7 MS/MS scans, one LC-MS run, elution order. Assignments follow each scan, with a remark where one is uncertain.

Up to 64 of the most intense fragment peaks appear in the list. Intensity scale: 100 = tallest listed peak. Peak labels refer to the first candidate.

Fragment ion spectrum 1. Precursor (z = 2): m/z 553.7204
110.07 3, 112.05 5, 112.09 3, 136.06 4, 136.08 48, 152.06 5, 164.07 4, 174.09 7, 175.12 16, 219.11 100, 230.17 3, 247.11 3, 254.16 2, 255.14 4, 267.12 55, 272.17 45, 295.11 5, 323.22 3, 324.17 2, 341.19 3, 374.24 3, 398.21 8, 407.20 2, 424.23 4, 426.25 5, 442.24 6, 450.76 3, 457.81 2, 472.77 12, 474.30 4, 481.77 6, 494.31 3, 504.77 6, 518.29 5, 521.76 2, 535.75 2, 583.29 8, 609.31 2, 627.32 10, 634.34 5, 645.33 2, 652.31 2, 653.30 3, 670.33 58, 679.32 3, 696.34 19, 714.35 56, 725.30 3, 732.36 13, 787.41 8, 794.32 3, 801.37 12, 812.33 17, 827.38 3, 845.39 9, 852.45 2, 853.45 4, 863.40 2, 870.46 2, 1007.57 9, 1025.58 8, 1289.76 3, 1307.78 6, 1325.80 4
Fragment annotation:
- 175.12: y(1) +R
- 272.17: y(2) +P
- 653.30: y(5) +LTS(ph)
- 254.16: y(2)-H2O
- 255.14: y(2)-NH3
- 341.19: y(3)-H3PO4
- 442.24: y(4)-H3PO4
- 112.09: imm(R-NH3)
Call: (ac)-MS(ph)ILTS(ph)PR [medium, 75%]; alternatively (ac)-MS(ph)ILT(ph)SPR [very low, 5%]
Same sequence; the site is what is uncertain.
Organism: Mus musculus
Observed mass: 1105.426 Da

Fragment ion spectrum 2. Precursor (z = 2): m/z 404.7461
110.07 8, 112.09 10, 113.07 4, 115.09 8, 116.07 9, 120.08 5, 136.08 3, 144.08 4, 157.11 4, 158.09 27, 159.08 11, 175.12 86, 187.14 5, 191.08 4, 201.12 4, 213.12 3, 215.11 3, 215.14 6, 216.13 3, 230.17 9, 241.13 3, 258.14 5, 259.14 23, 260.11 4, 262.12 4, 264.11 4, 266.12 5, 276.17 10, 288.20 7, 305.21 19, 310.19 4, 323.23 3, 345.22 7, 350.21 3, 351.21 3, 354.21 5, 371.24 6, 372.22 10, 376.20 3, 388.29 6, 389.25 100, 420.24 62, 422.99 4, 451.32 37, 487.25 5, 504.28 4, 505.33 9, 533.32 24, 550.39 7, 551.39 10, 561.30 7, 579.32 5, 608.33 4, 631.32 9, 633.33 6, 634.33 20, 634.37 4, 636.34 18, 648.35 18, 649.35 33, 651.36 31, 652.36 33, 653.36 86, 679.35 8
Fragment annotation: none
Call: none found
Observed mass: 807.478 Da

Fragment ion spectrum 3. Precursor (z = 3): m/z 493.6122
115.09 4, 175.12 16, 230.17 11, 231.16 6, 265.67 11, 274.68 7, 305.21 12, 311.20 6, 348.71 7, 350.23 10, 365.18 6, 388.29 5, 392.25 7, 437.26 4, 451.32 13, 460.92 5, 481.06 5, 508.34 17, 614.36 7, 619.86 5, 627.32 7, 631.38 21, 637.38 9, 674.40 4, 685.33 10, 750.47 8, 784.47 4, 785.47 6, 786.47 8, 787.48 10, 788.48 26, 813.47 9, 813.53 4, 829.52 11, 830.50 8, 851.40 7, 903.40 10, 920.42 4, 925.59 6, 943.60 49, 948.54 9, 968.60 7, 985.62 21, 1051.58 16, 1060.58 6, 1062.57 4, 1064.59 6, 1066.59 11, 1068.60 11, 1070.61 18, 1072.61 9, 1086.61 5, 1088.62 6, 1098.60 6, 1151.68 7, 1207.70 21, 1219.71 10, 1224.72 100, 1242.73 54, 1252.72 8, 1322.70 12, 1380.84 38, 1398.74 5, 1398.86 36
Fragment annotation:
- 451.32: y(1) +K(tmtpro)
- 508.34: y(2) +G
- 637.38: y(3) +E
- 750.47: y(4) +L
- 392.25: b(1) +(tmtpro)-S
- 274.68: b(2)++ +R
- 365.18: b(3)++ +T(ph)
- 265.67: b(2)-H2O++
- 631.38: b(3)-H3PO4
- 437.26: b(5)-H3PO4++
- 305.21: whole tag
Call: (tmtpro)-SRT(ph)LEGK(tmtpro) [fairly high, 85%]; alternatively (tmtpro)-S(ph)RTLEGK(tmtpro) [very low, 5%]
Same sequence; the site is what is uncertain.
Mods: a TMTpro tag on the N-terminus, phosphorylation on T3 and a TMTpro tag on K7
Formula: C48[13C]14H110N13[15N]4O21P
Explained intensity: 14%
Backbone bonds with an ion: 6 of 6
Organism: Mus musculus
Observed mass: 1477.815 Da

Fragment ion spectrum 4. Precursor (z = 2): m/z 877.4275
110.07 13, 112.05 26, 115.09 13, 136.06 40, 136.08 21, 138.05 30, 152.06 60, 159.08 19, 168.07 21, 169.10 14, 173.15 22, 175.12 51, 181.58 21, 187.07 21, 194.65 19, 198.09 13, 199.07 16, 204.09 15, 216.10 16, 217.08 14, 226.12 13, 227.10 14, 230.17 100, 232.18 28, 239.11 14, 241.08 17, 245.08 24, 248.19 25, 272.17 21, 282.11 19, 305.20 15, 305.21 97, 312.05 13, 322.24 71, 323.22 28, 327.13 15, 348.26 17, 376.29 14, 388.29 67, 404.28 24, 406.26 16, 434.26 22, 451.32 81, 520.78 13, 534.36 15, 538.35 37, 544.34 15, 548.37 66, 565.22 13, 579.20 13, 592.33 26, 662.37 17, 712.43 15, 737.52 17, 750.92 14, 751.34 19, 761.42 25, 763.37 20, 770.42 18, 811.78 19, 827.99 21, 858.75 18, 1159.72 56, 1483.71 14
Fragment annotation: none
Call: no peptide assigned
Observed mass: 1752.840 Da

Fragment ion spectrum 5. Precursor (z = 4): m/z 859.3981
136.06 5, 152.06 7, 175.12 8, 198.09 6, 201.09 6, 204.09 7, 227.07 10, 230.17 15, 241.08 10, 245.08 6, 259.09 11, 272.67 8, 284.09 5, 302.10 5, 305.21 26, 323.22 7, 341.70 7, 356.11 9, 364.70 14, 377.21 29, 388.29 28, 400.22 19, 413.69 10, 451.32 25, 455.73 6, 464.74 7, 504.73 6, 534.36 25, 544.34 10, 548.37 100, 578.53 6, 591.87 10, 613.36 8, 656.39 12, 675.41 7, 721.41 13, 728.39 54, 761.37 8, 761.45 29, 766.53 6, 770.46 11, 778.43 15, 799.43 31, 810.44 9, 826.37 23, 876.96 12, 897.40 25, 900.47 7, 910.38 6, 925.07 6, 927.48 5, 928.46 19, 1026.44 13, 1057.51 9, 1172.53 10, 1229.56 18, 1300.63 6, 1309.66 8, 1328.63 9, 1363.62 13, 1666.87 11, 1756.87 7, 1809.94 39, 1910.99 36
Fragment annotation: none
Call: none found
Observed mass: 3433.563 Da

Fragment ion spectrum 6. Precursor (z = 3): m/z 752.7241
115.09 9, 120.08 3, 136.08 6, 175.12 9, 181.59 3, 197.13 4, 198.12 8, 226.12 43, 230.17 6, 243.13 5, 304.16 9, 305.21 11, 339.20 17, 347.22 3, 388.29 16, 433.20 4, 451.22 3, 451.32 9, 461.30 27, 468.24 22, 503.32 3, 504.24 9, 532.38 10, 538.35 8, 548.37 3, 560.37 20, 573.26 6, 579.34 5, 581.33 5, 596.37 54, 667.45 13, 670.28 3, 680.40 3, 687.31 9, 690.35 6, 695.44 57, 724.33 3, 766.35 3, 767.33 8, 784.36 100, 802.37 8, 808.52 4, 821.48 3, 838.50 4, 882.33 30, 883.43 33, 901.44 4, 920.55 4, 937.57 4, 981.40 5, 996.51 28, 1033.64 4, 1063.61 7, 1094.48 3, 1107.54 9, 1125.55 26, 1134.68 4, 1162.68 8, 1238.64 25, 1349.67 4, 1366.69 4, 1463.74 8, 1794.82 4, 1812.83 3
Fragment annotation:
- 175.12: y(1) +R
- 573.26: y(4) +C(cam)TH
- 901.44: y(7) +QLS
- 451.22: y(7)++
- 883.43: y(7)-H2O
- 305.21: whole tag
Call: (tmtpro)-VS(ph)SK(tmtpro)HQQLSC(cam)THR [very low, 10%]; alternatively (tmtpro)-VSS(ph)K(tmtpro)HQQLSC(cam)THR [very low, 10%]; alternatively (tmtpro)-VSSK(tmtpro)HQQLS(ph)C(cam)THR [very low, 10%]
Same sequence; the site is what is uncertain.
Observed mass: 2255.150 Da

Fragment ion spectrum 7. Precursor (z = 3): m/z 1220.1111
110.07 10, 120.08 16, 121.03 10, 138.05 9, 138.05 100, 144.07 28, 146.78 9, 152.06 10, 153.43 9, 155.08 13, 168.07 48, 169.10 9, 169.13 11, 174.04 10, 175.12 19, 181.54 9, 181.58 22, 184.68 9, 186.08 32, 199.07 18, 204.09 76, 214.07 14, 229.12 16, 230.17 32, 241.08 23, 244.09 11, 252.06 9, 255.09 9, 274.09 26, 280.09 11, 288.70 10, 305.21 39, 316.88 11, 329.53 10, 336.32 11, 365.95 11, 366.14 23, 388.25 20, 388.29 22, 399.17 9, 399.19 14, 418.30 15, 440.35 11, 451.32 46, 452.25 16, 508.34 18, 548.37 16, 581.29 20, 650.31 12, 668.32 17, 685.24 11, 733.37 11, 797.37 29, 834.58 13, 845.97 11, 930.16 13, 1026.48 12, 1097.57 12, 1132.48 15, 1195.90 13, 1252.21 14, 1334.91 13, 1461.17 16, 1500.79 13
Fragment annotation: none
Call: no confident match
Observed mass: 3657.311 Da

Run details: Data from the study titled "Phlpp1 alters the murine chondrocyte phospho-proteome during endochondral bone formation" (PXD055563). Derived from Mus musculus. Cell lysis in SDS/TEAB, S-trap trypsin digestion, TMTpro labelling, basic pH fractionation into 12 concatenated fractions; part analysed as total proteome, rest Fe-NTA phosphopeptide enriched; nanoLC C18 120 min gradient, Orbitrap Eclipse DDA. Sample details: material: chondrocytes; extract: phosphopeptide enriched (Fe-NTA); fraction: 08. Digestion: trypsin.